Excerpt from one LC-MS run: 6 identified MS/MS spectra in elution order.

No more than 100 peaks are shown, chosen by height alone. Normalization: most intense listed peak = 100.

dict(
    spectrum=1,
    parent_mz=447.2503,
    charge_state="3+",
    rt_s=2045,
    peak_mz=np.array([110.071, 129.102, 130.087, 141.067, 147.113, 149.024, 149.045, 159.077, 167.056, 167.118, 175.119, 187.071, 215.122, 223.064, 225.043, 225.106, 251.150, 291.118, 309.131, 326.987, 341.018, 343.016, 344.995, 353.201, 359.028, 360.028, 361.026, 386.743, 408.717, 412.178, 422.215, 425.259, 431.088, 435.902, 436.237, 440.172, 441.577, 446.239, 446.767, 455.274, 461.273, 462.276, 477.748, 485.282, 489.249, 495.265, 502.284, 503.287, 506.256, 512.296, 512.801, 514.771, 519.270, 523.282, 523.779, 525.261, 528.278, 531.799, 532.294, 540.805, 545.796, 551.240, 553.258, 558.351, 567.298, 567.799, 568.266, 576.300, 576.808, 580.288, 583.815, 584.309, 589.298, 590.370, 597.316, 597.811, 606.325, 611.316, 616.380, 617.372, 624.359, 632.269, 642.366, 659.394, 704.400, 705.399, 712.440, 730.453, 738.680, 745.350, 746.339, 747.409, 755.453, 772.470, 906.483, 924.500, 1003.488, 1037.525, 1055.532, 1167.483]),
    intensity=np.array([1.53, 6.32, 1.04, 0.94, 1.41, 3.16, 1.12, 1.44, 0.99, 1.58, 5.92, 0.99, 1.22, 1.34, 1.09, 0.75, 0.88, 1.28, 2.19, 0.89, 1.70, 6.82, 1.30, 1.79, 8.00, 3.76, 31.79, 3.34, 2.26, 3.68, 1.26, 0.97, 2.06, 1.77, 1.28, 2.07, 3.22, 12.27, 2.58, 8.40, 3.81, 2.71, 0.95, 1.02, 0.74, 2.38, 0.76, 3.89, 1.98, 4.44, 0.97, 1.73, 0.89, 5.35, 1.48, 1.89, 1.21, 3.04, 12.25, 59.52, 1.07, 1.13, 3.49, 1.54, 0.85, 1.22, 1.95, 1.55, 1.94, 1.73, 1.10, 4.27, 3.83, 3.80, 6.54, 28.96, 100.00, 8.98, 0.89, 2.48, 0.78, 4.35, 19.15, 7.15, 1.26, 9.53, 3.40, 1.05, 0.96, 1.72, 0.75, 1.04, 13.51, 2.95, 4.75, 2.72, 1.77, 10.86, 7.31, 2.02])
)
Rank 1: KMGNHLTNLRR (secure, 99%)
Elemental formula: C55H98N22O15S; Error: -0.9 ppm; Explained intensity: 56%; Cleavages seen: 8 of 10; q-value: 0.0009
Fragment ions: 606.325 y10^2+; 540.805 y9^2+; 597.811 y10-17^2+; 642.366 y5-17; 755.453 y6-17; 532.294 y9-17^2+; 455.274 y7^2+; 659.394 y5; 597.316 y10-18^2+; 175.119 y1; 512.296 y8^2+; 503.287 y8-18^2+; 386.743 y6^2+; 441.577 prec-17^3+; 531.799 y9-18^2+; 309.131 GNH internal; 440.172 MGNH internal; 568.266 b5; 558.351 y4; 110.071 imm H; 422.215 GNHL internal; 551.240 b5-17; 485.282 TNLR internal; 512.801 y8^2+ isotope; 251.150 HL internal

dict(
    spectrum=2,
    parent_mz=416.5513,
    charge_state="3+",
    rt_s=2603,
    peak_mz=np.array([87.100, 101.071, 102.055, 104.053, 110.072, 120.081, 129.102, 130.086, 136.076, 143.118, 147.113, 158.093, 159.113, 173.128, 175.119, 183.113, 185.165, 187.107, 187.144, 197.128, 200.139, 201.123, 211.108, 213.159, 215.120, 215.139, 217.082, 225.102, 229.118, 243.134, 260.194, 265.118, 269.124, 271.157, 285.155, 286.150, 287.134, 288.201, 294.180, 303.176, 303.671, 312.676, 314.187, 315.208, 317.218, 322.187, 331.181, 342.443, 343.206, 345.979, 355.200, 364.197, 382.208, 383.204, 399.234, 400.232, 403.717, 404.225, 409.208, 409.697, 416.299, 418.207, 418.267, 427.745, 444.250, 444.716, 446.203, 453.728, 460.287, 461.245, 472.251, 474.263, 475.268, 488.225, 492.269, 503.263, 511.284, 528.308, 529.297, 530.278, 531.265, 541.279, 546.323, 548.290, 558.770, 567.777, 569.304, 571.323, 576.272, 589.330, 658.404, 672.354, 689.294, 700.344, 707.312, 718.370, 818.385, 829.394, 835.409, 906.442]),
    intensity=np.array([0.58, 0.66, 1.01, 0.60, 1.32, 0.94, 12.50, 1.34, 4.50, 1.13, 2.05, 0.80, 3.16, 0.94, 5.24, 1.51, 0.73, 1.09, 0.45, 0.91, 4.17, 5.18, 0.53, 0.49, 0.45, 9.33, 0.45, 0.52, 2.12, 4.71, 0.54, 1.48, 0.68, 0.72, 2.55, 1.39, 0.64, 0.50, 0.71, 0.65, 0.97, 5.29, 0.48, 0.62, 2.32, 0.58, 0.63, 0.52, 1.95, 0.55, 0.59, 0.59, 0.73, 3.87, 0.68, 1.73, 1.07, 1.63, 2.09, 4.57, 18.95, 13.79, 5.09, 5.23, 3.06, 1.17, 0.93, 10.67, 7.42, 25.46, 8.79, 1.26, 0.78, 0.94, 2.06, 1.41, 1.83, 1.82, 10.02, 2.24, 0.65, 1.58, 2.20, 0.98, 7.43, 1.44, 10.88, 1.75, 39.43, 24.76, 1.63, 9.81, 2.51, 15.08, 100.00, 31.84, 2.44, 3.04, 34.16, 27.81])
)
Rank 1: IEVAKMDGTQR (secure, 99%)
Elemental formula: C51H90N16O18S; Error: -1.5 ppm; Explained intensity: 56%; Cleavages seen: 10 of 10; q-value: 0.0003; From protein: Nidogen-1 (Nid1, P10493)
Fragment ions: 707.312 y6; 576.272 y5; 835.409 y7; 906.442 y8; 461.245 y4; 418.207 y7^2+; 453.728 y8^2+; 215.139 a2; 558.770 y10-18^2+; 175.119 y1; 201.123 EV-28 internal; 243.134 b2; 409.697 y7-17^2+; 200.139 AK internal; 818.385 y7-17; 229.118 EV internal; 404.225 y3; 567.777 y10^2+; 503.263 y9^2+; 286.150 y2-17; 444.716 y8-18^2+; 102.055 imm E; 446.203 AKMD internal; 158.093 y1-17; 269.124 GTQ-18 internal; 101.071 imm Q; 303.176 y2; 287.134 GTQ internal; 331.181 AKM internal; 104.053 imm M; 211.108 EV-18 internal

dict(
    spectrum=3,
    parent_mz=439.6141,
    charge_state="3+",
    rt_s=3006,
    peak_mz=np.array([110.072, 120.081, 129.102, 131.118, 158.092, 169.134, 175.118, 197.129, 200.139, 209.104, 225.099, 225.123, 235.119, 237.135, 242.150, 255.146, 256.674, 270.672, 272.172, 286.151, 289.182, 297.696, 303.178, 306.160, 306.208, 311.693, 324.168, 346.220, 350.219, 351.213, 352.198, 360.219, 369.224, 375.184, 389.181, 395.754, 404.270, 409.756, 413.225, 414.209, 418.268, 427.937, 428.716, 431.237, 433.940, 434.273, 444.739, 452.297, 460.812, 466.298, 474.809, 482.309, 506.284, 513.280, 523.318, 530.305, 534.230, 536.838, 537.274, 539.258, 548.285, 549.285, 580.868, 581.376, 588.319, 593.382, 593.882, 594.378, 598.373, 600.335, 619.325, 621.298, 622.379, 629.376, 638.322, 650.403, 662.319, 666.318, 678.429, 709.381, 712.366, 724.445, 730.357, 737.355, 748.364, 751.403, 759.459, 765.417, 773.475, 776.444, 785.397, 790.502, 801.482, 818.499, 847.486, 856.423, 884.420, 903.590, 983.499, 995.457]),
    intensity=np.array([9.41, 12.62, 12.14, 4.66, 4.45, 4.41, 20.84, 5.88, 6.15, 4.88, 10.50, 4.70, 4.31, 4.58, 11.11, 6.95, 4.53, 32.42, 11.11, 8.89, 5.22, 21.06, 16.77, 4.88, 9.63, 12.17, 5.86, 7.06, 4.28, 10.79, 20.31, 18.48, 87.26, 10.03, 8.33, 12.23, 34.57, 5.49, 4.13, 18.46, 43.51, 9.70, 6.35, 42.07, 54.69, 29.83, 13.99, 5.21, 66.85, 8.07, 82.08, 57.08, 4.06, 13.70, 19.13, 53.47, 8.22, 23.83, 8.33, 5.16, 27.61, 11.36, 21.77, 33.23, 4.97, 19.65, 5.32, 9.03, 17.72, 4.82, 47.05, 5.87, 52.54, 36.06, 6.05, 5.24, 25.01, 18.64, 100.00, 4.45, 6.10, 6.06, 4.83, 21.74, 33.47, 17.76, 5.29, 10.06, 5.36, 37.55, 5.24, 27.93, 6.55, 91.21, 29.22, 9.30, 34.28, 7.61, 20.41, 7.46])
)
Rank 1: NLRRVPVIPPR (secure, 99%)
Elemental formula: C59H105N21O13; Error: +0.3 ppm; Explained intensity: 45%; Cleavages seen: 7 of 10; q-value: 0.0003; From protein: Prolargin (Prelp, Q9JK53)
Fragment ions: 678.429 y6; 818.499 b7-17; 369.224 y3; 474.809 b8^2+; 482.309 y4; 433.940 prec-17^3+; 622.379 b5-17; 418.268 b7^2+; 581.376 y5; 270.672 b4^2+; 434.273 prec-17^3+ isotope; 536.838 y9-17^2+; 175.118 y1; 352.198 y3-17; 593.382 y10-17^2+; 360.219 b6-17^2+; 311.693 b5-17^2+; 272.172 y2; 351.213 y3-18; 466.298 b8-17^2+; 255.146 y2-17; 200.139 a2; 197.129 VP internal; 409.756 b7-17^2+; 593.882 y10-17^2+ isotope; 452.297 RVPV internal; 158.092 y1-17; 169.134 VP-28 internal

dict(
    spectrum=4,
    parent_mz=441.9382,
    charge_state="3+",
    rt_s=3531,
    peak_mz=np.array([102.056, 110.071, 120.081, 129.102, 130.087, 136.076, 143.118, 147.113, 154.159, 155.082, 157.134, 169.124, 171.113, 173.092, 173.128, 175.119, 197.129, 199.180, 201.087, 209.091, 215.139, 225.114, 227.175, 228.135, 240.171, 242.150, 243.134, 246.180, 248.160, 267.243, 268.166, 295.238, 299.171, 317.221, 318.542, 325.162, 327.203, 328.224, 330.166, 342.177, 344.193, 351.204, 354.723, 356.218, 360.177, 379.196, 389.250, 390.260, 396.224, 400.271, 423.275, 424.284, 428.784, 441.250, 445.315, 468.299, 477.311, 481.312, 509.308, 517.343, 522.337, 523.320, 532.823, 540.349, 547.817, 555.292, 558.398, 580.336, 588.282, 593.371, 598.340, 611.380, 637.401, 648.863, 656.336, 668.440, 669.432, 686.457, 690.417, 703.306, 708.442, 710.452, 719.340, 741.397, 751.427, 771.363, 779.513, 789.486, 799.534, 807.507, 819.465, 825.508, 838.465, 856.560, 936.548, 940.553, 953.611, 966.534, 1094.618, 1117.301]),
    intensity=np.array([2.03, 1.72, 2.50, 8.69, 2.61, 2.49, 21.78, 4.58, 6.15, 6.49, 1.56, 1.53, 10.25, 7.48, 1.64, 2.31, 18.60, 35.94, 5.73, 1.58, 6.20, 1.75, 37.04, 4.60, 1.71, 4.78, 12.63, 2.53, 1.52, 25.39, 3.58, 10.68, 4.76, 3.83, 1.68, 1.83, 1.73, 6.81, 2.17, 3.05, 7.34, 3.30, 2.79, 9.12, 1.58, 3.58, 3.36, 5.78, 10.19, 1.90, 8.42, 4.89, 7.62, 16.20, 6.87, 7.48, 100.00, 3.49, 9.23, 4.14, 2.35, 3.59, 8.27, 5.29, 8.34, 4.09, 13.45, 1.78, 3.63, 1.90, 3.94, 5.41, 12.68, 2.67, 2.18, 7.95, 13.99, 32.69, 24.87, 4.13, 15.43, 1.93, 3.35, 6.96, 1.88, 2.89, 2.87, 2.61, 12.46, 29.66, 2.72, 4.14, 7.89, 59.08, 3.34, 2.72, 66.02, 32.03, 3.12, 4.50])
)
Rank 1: AVAEPGIQLKAVK (secure, 99%)
Elemental formula: C60H106N16O17; Error: +0.4 ppm; Explained intensity: 48%; Cleavages seen: 11 of 12; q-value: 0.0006
Fragment ions: 477.311 y9^2+; 953.611 y9; 856.560 y8; 686.457 y6; 143.118 a2; 669.432 y6-17; 558.398 y5; 637.401 PGIQLK internal; 799.534 y7; 171.113 b2; 396.224 PGIQ internal; 509.308 PGIQL internal; 129.102 y1-18; 532.823 y10-18^2+; 428.784 y8^2+; 173.092 AE-28 internal; 445.315 y4; 155.082 PG internal; 201.087 AE internal; 242.150 b3; 299.171 GIQ internal; 147.113 y1; 317.221 y3; 268.166 PGI internal; 130.087 y1-17; 246.180 y2; 102.056 imm E; 400.271 y7^2+

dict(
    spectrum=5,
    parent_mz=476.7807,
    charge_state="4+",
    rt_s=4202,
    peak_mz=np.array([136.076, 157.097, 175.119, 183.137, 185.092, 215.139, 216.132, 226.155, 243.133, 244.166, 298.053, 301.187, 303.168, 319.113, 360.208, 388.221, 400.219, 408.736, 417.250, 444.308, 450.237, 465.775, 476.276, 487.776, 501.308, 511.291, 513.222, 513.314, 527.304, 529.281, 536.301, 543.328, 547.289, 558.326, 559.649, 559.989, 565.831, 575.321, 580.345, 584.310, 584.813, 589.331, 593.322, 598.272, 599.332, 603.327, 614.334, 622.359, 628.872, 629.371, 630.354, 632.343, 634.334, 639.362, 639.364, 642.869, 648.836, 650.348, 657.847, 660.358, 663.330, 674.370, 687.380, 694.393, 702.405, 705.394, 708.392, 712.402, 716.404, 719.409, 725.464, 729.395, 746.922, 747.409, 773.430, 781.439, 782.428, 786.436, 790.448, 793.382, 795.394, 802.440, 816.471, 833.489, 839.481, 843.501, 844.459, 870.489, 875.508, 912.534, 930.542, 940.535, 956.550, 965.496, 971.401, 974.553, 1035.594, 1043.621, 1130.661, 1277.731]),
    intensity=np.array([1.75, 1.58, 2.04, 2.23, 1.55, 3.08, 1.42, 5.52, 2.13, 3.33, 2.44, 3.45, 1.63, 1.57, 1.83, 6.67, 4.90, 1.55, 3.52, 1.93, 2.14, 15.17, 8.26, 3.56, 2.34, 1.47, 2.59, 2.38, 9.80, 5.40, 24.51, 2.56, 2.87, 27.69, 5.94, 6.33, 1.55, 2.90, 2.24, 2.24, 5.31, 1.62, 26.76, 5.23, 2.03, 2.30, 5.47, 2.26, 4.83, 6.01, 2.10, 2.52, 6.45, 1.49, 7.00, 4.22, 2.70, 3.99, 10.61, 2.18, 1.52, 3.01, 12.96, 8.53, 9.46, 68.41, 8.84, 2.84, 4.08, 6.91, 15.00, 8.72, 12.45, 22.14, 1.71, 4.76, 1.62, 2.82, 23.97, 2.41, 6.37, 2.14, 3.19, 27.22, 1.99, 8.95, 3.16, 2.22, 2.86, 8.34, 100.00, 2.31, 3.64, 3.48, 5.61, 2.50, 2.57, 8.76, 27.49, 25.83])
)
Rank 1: VKPSSKFSLPKFGLSGPK (secure, 99%)
Elemental formula: C90H146N22O23; Error: +0.3 ppm; Explained intensity: 61%; Cleavages seen: 14 of 17; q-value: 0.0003; From protein: Periaxin (Prx, O55103)
Fragment ions: 930.542 y9; 705.394 y7; 558.326 y6; 1130.661 y11; 833.489 y8; 1277.731 y12; 790.448 y15^2+; 465.775 y9^2+; 687.380 y7-18; 746.922 y14^2+; 527.304 y15^3+; 702.405 b13^2+; 1043.621 y10; 912.534 y9-18; 639.364 y12^2+; 388.221 y4; 559.989 y16^3+ isotope; 559.649 y16^3+; 226.155 y2-18; 400.219 KPSS internal; 781.439 y15-18^2+; 956.550 b9-18; 417.250 y8^2+; 301.187 y3; 244.166 y2; 816.471 y8-17; 844.459 b8-17; 547.289 PSSKF internal; 543.328 PKFGL internal; 974.553 b9; 513.314 y10-18^2+; 501.308 y5; 870.489 b17-18^2+; 450.237 SSKF internal; 630.354 y12-18^2+; 303.168 SSK internal; 157.097 PS-28 internal; 408.736 y8-17^2+; 185.092 PS internal; 565.831 y11^2+; 216.132 SK internal

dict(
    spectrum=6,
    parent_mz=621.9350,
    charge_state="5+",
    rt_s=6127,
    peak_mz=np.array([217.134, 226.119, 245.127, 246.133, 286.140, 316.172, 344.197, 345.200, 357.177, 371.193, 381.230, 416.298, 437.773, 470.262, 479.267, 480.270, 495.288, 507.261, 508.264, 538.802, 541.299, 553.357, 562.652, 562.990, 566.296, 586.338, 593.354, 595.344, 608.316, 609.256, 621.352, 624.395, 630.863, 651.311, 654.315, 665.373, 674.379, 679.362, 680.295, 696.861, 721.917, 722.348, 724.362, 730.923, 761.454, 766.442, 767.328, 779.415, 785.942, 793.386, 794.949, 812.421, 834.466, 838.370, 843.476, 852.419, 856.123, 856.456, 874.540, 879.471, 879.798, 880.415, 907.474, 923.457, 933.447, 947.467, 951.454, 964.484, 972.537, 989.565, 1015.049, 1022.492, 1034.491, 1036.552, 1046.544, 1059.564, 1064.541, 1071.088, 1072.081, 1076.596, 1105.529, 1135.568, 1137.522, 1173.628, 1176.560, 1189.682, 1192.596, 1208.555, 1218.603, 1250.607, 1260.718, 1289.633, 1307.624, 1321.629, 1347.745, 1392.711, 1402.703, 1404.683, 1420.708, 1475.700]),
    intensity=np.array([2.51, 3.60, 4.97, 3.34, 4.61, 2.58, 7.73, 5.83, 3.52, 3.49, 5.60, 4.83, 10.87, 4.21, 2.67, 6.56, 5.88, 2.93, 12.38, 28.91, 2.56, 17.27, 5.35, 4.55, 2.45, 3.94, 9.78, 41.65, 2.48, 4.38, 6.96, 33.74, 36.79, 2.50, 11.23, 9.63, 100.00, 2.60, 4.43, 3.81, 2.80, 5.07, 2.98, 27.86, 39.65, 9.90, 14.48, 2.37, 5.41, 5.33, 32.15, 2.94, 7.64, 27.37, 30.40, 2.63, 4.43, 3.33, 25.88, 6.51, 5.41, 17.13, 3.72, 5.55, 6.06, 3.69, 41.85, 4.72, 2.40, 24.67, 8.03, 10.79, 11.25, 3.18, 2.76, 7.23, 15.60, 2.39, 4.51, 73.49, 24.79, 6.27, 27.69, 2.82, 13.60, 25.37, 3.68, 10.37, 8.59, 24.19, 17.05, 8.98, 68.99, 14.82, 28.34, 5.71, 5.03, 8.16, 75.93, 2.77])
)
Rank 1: VADALASAAGHLDDLPGALSALSDLHAHKLR (secure, 99%)
Elemental formula: C135H221N41O43; Error: +0.6 ppm; Explained intensity: 67%; Cleavages seen: 23 of 30; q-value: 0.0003; From protein: Hemoglobin subunit alpha (Hba, P01942)
Fragment ions: 674.379 y12^2+; 1420.708 b15; 1076.596 y9; 1307.624 b14; 595.344 y10^2+; 761.454 y6; 630.863 y11^2+; 624.395 y5; 794.949 y15^2+; 843.476 y16^2+; 538.802 y9^2+; 1347.745 y12; 730.923 y13^2+; 874.540 y7; 1189.682 y10; 989.565 y8; 553.357 y4; 1260.718 y11; 654.315 b14^2+; 437.773 y7^2+; 766.442 y14^2+; 665.373 y12-18^2+; 1015.049 y19^2+; 834.466 y16-18^2+; 1059.564 b12-18; 879.471 y26^3+; 495.288 y8^2+; 1392.711 a15; 381.230 y6^2+; 785.942 y15-18^2+; 879.798 y26^3+ isotope; 562.652 y16^3+; 1402.703 b15-18; 416.298 y3; 964.484 b11; 286.140 b3; 562.990 y16^3+ isotope; 470.262 b5; 586.338 y10-18^2+; 1192.596 b13; 226.119 PGA internal; 357.177 b4; 371.193 ADAL internal; 721.917 y13-18^2+; 541.299 b6; 972.537 y8-17; 779.415 y22^3+

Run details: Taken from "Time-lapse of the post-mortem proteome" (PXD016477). Taxonomy: Mus musculus. Experimental condition: strain: CBB6F1; material: mandible (dentary); genotype: wild type; treatment: post-mortem at 21 °C; time: 24 h post-mortem. Digestion of the proteins employed trypsin. Run on Q Exactive.